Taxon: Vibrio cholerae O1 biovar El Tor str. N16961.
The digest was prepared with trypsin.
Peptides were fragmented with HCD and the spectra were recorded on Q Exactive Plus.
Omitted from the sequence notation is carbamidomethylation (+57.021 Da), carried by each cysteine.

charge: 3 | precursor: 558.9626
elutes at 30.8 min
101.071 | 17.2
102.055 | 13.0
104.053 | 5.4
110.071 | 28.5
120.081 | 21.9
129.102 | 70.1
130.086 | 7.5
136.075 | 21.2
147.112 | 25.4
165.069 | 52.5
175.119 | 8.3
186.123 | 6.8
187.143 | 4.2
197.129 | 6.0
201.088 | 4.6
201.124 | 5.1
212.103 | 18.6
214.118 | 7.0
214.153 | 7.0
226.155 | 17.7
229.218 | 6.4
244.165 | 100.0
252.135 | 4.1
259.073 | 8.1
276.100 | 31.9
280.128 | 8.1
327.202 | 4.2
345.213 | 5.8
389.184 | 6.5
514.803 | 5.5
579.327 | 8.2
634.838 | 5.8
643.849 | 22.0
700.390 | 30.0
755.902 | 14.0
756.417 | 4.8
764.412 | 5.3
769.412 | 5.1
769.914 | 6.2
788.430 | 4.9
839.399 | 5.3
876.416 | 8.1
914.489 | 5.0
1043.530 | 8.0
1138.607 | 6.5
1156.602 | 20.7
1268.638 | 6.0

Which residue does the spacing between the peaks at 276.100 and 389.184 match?
A residue mass of 113.084, that of leucine or isoleucine (L/I), matches the observed gap of 113.084.

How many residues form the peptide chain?
It contains 14 residues.

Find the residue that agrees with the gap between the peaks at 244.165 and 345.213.
Gap 101.048: threonine (T), residue mass 101.048.

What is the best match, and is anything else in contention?
M(ox)QLEESLRVEVTPK (99%)

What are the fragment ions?
101.07 (imm(Q)); 102.06 (imm(E)); 104.05 (imm(M)); 129.10 (y1-H2O); 130.09 (y1-NH3); 147.11 (y1); 201.12 (internal SL); 212.10 (b2-CH4SO); 226.16 (y2-H2O); 244.17 (y2); 259.07 (b2-NH3); 276.10 (b2); 327.20 (y3-H2O); 345.21 (y3); 389.18 (b3); 514.80 (y9²⁺); 579.33 (y10²⁺); 634.84 (y11-H2O²⁺); 643.85 (y11²⁺); 700.39 (y12²⁺); 755.90 (y13-NH3²⁺); 764.41 (y13²⁺)

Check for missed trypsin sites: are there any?
Cleavage did not occur after R8; the total is 1.

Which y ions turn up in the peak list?
y1, y2, y3, y9, y10, y11, y12 and y13.

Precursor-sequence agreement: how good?
The m/z should be 558.9626 in theory, so the error is +0.1 ppm.

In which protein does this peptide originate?
ATP-dependent protease ATPase subunit HslU (hslU, Q9KNQ7), residues 38 to 51.